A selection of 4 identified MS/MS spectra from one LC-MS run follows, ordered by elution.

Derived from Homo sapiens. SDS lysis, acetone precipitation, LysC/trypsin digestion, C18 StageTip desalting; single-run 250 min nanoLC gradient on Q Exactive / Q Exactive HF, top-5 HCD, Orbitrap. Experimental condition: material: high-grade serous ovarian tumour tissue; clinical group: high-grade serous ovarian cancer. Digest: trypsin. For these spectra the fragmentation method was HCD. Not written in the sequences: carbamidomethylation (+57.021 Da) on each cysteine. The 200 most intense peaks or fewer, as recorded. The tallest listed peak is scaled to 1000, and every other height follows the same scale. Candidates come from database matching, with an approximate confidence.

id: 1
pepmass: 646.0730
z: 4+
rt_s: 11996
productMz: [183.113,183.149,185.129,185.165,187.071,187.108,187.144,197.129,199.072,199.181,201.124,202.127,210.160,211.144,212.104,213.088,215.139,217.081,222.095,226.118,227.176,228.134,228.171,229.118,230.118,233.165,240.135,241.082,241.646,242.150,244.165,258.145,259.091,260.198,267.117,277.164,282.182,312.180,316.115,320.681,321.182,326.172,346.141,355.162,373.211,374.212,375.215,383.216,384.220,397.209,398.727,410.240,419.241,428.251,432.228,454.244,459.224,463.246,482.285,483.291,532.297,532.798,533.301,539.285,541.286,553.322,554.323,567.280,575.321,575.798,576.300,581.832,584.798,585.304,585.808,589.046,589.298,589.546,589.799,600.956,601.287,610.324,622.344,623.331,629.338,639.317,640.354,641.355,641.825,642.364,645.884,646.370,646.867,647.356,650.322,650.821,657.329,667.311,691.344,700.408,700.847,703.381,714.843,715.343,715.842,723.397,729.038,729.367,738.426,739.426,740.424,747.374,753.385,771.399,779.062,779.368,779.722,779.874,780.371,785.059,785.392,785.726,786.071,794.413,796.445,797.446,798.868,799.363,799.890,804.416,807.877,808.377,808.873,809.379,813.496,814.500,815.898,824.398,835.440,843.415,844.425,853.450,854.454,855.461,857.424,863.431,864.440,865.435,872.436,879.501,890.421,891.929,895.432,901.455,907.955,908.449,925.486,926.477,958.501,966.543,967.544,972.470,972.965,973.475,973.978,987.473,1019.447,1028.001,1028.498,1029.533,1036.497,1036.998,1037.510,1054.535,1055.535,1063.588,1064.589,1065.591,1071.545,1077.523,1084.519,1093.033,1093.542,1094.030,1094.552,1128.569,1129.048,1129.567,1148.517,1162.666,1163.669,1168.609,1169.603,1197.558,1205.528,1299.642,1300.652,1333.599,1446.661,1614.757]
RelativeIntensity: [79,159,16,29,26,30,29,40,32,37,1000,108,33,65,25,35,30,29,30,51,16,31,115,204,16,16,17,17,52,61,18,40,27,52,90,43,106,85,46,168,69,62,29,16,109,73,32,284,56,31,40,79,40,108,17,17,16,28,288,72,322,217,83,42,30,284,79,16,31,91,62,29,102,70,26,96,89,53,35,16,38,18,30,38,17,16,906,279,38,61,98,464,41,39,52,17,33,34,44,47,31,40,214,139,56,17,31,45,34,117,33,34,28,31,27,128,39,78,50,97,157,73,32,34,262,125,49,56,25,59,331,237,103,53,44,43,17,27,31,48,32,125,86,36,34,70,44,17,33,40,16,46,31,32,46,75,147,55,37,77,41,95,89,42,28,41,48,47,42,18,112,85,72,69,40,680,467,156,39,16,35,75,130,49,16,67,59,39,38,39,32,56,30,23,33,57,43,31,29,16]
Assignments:
183.149: int(LP-CO)
185.129: int(AL)
187.071: int(EG)
187.108: int(VS)
201.124: a2
202.127: a2 isotope
211.144: int(LP)
229.118: b2
240.135: int(VSA-H2O)
241.082: int(EE-H2O)
241.646: y4 2+
242.150: int(LQ)
258.145: int(VSA)
259.091: int(EE)
277.164: y5 2+
282.182: int(LPA)
312.180: y2
316.115: int(EEG)
320.681: y6 2+
321.182: y6 2+ isotope
326.172: b3
383.216: y3
384.220: y3 isotope
397.209: b4
398.727: y8 2+
410.240: int(PALQ)
454.244: y9-H2O 2+
463.246: y9 2+
482.285: y4
483.291: y4 isotope
539.285: int(PALQE)
553.322: y5
554.323: y5 isotope
589.046: y22 4+
589.298: y22 4+ isotope
589.546: y22 4+ 2nd isotope
589.799: y22 4+ 3rd isotope
610.324: int(PALQEA)
622.344: y6-H2O
623.331: y6-NH3
640.354: y6
641.355: y6 isotope
642.364: y6 2nd isotope
739.426: y7
740.424: y7 isotope
785.059: y22 3+
785.392: y22 3+ isotope
785.726: y22 3+ 2nd isotope
796.445: y8
797.446: y8 isotope
863.431: y16-H2O 2+
872.436: y16 2+
907.955: y17 2+
908.449: y17 2+ isotope
925.486: y9
972.470: y18 2+
972.965: y18 2+ isotope
973.475: y18 2+ 2nd isotope
973.978: y18 2+ 3rd isotope
1036.497: y19 2+
1036.998: y19 2+ isotope
1054.535: y10
1055.535: y10 isotope
1084.519: y20-NH3 2+
1093.033: y20 2+
1093.542: y20 2+ isotope
1128.569: y21 2+
Proposed sequence: DLPALQEALRDSSMEEGVSAVAHR 99%
Precursor error: +1.0 ppm | Protein: V-type proton ATPase 116 kDa subunit a 3 (TCIRG1, Q13488) | Position in protein: 328-351

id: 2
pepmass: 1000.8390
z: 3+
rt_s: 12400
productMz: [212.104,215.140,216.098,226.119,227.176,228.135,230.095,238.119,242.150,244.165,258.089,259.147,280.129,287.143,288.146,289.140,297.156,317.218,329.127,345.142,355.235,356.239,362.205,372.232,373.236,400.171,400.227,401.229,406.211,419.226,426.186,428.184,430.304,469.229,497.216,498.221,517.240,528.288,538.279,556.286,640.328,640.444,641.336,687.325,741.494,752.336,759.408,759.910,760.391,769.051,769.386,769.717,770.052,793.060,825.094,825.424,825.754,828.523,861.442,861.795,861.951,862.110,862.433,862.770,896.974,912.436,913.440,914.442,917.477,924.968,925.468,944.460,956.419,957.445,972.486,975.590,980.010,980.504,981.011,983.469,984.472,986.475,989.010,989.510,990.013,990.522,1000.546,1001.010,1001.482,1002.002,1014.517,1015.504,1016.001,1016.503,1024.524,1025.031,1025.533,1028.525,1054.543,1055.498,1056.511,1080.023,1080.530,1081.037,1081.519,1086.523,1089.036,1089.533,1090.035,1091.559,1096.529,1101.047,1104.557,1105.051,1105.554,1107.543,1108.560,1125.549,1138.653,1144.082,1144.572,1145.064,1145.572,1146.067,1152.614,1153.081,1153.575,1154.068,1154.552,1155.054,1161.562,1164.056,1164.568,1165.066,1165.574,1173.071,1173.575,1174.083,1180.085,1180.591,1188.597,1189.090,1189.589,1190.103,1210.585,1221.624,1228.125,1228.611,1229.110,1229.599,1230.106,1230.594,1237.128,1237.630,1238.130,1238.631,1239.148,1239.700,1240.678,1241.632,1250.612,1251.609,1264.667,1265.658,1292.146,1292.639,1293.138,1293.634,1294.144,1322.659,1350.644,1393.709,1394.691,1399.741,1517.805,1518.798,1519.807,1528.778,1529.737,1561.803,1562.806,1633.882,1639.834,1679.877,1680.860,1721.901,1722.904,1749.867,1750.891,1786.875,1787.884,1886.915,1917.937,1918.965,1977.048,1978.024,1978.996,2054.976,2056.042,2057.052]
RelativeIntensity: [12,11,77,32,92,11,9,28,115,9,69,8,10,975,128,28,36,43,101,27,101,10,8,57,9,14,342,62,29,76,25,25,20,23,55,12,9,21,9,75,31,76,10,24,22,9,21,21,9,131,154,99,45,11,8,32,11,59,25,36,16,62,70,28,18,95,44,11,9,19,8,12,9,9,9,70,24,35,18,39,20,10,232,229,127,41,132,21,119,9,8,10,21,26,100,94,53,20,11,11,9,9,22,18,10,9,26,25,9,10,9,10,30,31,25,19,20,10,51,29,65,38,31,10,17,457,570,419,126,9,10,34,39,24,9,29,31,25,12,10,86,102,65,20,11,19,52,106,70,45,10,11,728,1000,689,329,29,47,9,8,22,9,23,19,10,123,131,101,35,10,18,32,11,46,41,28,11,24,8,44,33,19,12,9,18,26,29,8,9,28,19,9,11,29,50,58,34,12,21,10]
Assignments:
216.098: int(SQ)
226.119: int(QP)
227.176: int(LL)
242.150: int(LQ)
259.147: a2
287.143: b2
288.146: b2 isotope
297.156: int(QPA)
329.127: int(APC)
355.235: int(LLQ)
356.239: int(LLQ) isotope
362.205: y3
372.232: a3
373.236: a3 isotope
400.227: b3
401.229: int(FPR)
419.226: y4
426.186: int(PAPC)
497.216: int(PAPCA)
498.221: int(PAPCA) isotope
528.288: b4
538.279: y5-H2O
556.286: y5
687.325: y6
759.408: y15 2+
759.910: y15 2+ isotope
861.442: y17 2+
861.951: y17 2+ isotope
896.974: y18 2+
912.436: y9
913.440: y9 isotope
914.442: y9 2nd isotope
917.477: b17 2+
980.010: y20-H2O 2+
980.504: y20-NH3 2+
981.011: y20-NH3 2+ isotope
983.469: y10
984.472: y10 isotope
989.010: y20 2+
989.510: y20 2+ isotope
990.013: y20 2+ 2nd isotope
990.522: y20 2+ 3rd isotope
1016.001: y21-NH3 2+
1016.503: y21-NH3 2+ isotope
1024.524: y21 2+
1025.031: y21 2+ isotope
1025.533: y21 2+ 2nd isotope
1104.557: y22 2+
1105.051: y22 2+ isotope
1105.554: y22 2+ 2nd isotope
1144.082: y23-H2O 2+
1144.572: y23-NH3 2+
1145.064: y23-NH3 2+ isotope
1145.572: y23-NH3 2+ 2nd isotope
1146.067: y23-NH3 2+ 3rd isotope
1153.081: y23 2+
1153.575: y23 2+ isotope
1154.068: y23 2+ 2nd isotope
1180.085: y24-NH3 2+
1180.591: y24-NH3 2+ isotope
1188.597: y24 2+
1189.090: y24 2+ isotope
1189.589: y24 2+ 2nd isotope
1228.125: y25-H2O 2+
1228.611: y25-NH3 2+
1229.110: y25-NH3 2+ isotope
1237.128: y25 2+
1237.630: y25 2+ isotope
1238.130: y25 2+ 2nd isotope
1238.631: y25 2+ 3rd isotope
1264.667: y13
1292.146: y26-H2O 2+
1292.639: y26-NH3 2+
1293.138: y26-NH3 2+ isotope
1293.634: y26-NH3 2+ 2nd isotope
1294.144: y26-NH3 2+ 3rd isotope
1517.805: y15
1518.798: y15 isotope
1519.807: y15 2nd isotope
1721.901: y17
1722.904: y17 isotope
1977.048: y20
Proposed sequence: [Acetyl]-MLLQPAPCAPSAGFPRPLAAPGAMHGSQK 99%
Precursor error: +0.7 ppm | Protein: RNA-binding protein 38 (RBM38, Q9H0Z9) | Position in protein: 1-29

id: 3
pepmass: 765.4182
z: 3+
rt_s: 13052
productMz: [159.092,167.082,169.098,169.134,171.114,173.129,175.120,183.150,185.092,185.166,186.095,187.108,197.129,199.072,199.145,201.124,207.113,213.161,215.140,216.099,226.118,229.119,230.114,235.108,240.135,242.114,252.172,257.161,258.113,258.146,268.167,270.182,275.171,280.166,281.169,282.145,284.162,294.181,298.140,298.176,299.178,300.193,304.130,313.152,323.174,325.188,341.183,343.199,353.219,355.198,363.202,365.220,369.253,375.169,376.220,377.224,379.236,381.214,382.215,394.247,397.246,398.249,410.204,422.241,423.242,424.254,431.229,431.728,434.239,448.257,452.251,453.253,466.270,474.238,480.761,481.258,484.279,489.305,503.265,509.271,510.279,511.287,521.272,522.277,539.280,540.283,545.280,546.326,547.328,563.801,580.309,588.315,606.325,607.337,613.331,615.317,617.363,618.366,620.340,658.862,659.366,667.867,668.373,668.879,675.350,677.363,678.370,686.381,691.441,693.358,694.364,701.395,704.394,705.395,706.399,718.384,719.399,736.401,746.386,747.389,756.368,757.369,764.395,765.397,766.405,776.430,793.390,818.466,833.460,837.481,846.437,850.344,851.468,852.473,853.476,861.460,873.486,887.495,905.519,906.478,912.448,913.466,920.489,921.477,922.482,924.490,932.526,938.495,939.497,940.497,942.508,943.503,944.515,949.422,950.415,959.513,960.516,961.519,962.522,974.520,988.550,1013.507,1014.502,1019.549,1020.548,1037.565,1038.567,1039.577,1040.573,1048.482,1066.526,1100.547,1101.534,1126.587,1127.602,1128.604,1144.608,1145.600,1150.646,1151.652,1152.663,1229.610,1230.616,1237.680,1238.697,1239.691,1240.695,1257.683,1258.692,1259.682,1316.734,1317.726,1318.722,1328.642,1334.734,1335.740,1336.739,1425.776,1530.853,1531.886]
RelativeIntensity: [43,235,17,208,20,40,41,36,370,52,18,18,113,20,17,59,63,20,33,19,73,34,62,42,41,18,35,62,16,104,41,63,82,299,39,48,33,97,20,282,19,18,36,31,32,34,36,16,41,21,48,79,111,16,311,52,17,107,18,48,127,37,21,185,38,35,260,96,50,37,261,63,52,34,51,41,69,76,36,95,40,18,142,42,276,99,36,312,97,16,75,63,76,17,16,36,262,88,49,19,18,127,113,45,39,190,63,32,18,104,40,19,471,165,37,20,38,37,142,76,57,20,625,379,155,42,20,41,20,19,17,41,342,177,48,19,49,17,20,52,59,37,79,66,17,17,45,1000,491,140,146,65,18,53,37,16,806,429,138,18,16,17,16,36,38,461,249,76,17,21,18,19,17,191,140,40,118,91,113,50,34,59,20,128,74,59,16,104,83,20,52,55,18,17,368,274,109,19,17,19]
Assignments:
167.082: b2-H2O
169.098: int(AP)
169.134: int(PV-CO)
171.114: int(VA)
173.129: int(SL-CO)
185.092: b2
185.166: int(LV-CO)
186.095: b2 isotope
187.108: int(VS)
197.129: int(PV)
201.124: int(SL)
207.113: int(SF-CO)
213.161: int(LV)
215.140: int(LT)
216.099: int(SAG)
226.118: int(PGA)
230.114: int(TQ)
235.108: int(SF)
242.114: int(SPG)
257.161: y2-H2O
258.146: y2-NH3
268.167: int(PVA)
275.171: y2
280.166: int(PSL-H2O)
281.169: int(PSL-H2O) isotope
282.145: b3
284.162: int(VPS)
294.181: int(PPV)
298.176: int(PSL)
299.178: int(PSL) isotope
300.193: int(SLV)
313.152: int(ASPG)
323.174: int(PGAP)
325.188: int(GAPV)
343.199: int(LTQ)
353.219: a4
355.198: int(PVAS)
363.202: b4-H2O
365.220: int(PPVA)
376.220: y3
377.224: y3 isotope
381.214: b4
382.215: b4 isotope
397.246: int(VPSL)
398.249: int(VPSL) isotope
422.241: int(PGAPV)
423.242: int(PGAPV) isotope
424.254: a5
434.239: b5-H2O
452.251: b5
453.253: b5 isotope
484.279: int(PSLVS)
489.305: y4
509.271: int(PVASPG)
510.279: int(PVASPG) isotope
511.287: a6
521.272: b6-H2O
522.277: b6-H2O isotope
539.280: b6
540.283: b6 isotope
546.326: y5
547.328: y5 isotope
617.363: y6
618.366: y6 isotope
658.862: y13-H2O 2+
659.366: y13-H2O 2+ isotope
667.867: y13 2+
668.373: y13 2+ isotope
668.879: y13 2+ 2nd isotope
675.350: b8-H2O
686.381: y7-H2O
693.358: b8
694.364: b8 isotope
704.394: y7
705.395: y7 isotope
706.399: y7 2nd isotope
746.386: b9-H2O
747.389: b9-H2O isotope
833.460: y8-H2O
851.468: y8
852.473: y8 isotope
853.476: y8 2nd isotope
920.489: y9-H2O
921.477: y9-NH3
922.482: y9-NH3 isotope
932.526: a11
938.495: y9
939.497: y9 isotope
940.497: y9 2nd isotope
942.508: b11-H2O
943.503: b11-H2O isotope
944.515: b11-H2O 2nd isotope
960.516: b11
961.519: b11 isotope
962.522: b11 2nd isotope
1019.549: y10-H2O
1020.548: y10-H2O isotope
1037.565: y10
1038.567: y10 isotope
1039.577: y10 2nd isotope
1040.573: y10 3rd isotope
1126.587: b13-H2O
1144.608: b13
1150.646: y11
1151.652: y11 isotope
1152.663: y11 2nd isotope
1237.680: y12
1257.683: b14
1258.692: b14 isotope
1316.734: y13-H2O
1317.726: y13-H2O isotope
1318.722: y13-H2O 2nd isotope
1334.734: y13
1335.740: y13 isotope
1336.739: y13 2nd isotope
1425.776: b16-H2O
1530.853: y15
Proposed sequence: SPPVASPGAPVPSLVSFSAGLTQK 99%
Precursor error: +0.4 ppm | Protein: EMILIN-2 (EMILIN2, Q9BXX0) | Position in protein: 892-915

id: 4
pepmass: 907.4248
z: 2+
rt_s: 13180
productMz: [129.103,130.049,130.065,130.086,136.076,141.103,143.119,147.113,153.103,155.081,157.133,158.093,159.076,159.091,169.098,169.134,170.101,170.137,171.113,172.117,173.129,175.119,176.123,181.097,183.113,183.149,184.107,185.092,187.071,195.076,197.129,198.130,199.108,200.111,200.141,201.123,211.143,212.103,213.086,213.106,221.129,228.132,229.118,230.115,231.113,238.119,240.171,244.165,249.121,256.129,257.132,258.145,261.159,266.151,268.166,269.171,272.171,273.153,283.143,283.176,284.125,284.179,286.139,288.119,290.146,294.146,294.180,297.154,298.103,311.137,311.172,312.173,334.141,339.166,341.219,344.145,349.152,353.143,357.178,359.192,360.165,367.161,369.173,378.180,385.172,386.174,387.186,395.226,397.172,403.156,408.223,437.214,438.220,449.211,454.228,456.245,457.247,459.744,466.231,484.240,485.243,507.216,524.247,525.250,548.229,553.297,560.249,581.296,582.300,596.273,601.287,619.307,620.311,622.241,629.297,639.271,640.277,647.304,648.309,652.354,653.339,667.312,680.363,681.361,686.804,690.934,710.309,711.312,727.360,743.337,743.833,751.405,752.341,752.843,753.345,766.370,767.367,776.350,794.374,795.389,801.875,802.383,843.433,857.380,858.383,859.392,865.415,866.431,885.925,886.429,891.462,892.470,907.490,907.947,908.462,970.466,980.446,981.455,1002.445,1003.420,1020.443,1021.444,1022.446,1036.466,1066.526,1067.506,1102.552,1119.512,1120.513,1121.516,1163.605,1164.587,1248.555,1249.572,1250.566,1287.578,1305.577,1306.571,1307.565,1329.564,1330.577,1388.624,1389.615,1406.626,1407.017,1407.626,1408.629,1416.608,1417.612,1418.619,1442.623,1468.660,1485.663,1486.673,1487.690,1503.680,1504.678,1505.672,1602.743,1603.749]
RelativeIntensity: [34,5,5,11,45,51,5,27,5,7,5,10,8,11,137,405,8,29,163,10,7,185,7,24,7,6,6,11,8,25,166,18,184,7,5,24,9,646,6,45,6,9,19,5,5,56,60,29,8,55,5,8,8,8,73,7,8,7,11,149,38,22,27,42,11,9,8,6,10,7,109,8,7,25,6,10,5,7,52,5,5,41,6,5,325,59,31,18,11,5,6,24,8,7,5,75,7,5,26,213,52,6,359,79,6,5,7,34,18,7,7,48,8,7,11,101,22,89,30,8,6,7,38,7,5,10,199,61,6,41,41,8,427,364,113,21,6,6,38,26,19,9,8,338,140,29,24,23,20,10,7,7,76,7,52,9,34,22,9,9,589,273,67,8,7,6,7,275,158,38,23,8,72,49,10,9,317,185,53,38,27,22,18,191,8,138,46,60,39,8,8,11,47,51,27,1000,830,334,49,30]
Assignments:
136.076: imm Y
158.093: y1-NH3
159.076: int(TG)
169.134: int(PV-CO)
170.137: int(PV-CO) isotope
171.113: int(PT-CO)
172.117: int(PT-CO) isotope
175.119: y1
176.123: y1 isotope
181.097: int(PT-H2O)
184.107: a2
187.071: int(GE)
197.129: int(PV)
198.130: int(PV) isotope
199.108: int(PT)
200.111: int(PT) isotope
201.123: int(EV-CO)
212.103: b2
213.106: b2 isotope
229.118: int(EV)
238.119: int(PTG-H2O)
256.129: int(PTG)
257.132: int(PTG) isotope
283.143: int(YF-CO)
283.176: a3
284.179: a3 isotope
286.139: int(GEV)
288.119: int(TGE)
290.146: y2
294.180: int(PVP)
311.137: int(YF)
311.172: b3
312.173: b3 isotope
334.141: int(FAD)
385.172: int(PTGE)
386.174: int(PTGE) isotope
387.186: int(TGEV)
395.226: int(PVPT)
408.223: b4
437.214: y3
438.220: y3 isotope
484.240: int(PTGEV)
485.243: int(PTGEV) isotope
507.216: y4-NH3
524.247: y4
525.250: y4 isotope
581.296: int(PVPTGE)
582.300: int(PVPTGE) isotope
639.271: y5
640.277: y5 isotope
647.304: int(PTGEVY)
648.309: int(PTGEVY) isotope
710.309: y6
711.312: y6 isotope
743.337: y13-H2O 2+
743.833: y13-NH3 2+
752.341: y13 2+
752.843: y13 2+ isotope
753.345: y13 2+ 2nd isotope
801.875: y14 2+
802.383: y14 2+ isotope
857.380: y7
858.383: y7 isotope
859.392: y7 2nd isotope
1003.420: y8-NH3
1020.443: y8
1021.444: y8 isotope
1022.446: y8 2nd isotope
1119.512: y9
1120.513: y9 isotope
1121.516: y9 2nd isotope
1248.555: y10
1305.577: y11
1306.571: y11 isotope
1307.565: y11 2nd isotope
1388.624: y12-H2O
1406.626: y12
1407.626: y12 isotope
1408.629: y12 2nd isotope
1485.663: y13-H2O
1486.673: y13-H2O isotope
1503.680: y13
1504.678: y13 isotope
1505.672: y13 2nd isotope
1602.743: y14
1603.749: y14 isotope
Proposed sequence: [Carbamyl]-APVPTGEVYFADSFDR 99%
Precursor error: +1.7 ppm | Protein: Calnexin (CANX, P27824) | Position in protein: 62-77